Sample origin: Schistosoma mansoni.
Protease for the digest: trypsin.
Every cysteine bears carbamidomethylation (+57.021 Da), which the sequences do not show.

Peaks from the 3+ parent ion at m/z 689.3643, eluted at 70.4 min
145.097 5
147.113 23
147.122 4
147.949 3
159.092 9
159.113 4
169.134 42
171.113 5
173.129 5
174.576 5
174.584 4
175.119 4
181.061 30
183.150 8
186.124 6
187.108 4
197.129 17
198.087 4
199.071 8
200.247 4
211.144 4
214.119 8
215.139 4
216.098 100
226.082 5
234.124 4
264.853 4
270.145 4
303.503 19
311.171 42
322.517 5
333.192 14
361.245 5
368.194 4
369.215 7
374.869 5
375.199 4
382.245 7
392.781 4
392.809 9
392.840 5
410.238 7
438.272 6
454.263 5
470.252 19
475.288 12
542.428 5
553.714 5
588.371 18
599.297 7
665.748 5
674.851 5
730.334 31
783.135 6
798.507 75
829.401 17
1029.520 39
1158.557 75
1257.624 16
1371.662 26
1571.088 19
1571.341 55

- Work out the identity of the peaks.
  147.113 is y1; 159.092 is immonium W; 169.134 is PV-CO internal; 171.113 is IG internal; 183.150 is LP-CO internal; 186.124 is VN-CO internal; 197.129 is PV internal; 198.087 is b2-H2O; 199.071 is b2-NH3; 211.144 is LP internal; 214.119 is VN internal; 216.098 is b2; 311.171 is b3-H2O; 333.192 is y2; 368.194 is b4-H2O; 410.238 is PVNV internal; 470.252 is y3; 599.297 is y4; 730.334 is y5; 829.401 is y6; 1029.520 is y8; 1158.557 is y9; 1257.624 is y10; 1371.662 is y11

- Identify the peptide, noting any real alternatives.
    SQIGLPVNVESIVMEHWK (0.99)

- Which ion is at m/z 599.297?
  m/z 599.297 is due to y4, that is, the last 4 residues (EHWK), charge 1+.

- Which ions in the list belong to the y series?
  y1, y2, y3, y4, y5, y6, y8, y9, y10 and y11.

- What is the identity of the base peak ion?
  The peak at m/z 216.098 belongs to b2, i.e. the first 2 residues (SQ), charge 1+.